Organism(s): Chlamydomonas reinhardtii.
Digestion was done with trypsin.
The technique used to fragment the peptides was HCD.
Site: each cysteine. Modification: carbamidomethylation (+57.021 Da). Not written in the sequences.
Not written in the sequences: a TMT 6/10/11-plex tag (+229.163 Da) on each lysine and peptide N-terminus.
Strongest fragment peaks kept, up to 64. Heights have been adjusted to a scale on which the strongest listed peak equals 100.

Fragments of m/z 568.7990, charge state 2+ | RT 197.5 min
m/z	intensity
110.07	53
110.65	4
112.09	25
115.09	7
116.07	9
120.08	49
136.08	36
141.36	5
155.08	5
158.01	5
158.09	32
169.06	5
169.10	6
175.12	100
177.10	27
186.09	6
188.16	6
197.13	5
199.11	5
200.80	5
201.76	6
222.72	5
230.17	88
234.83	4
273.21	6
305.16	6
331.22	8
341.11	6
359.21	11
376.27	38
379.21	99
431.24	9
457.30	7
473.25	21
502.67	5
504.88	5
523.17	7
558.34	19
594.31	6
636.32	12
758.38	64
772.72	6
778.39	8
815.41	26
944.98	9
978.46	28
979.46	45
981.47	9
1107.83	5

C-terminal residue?
Arginine, symbol R.

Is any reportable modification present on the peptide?
None to report.

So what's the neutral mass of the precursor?
1135.583 Da. Working: subtract the proton mass 1.00728 from the m/z, then multiply by 2.

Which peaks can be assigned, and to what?
112.09 -> Imm-R-NH3, 120.08 -> Imm-F, 158.09 -> y1-NH3, 175.12 -> y1, 230.17 -> whole tag, 305.16 -> y2-NH3, 331.22 -> a1, 359.21 -> b1, 379.21 -> y3, 473.25 -> b2, 558.34 -> a3, 758.38 -> b5, 778.39 -> y7, 815.41 -> b6

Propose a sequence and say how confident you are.
ENLGDGFR [high, 90%]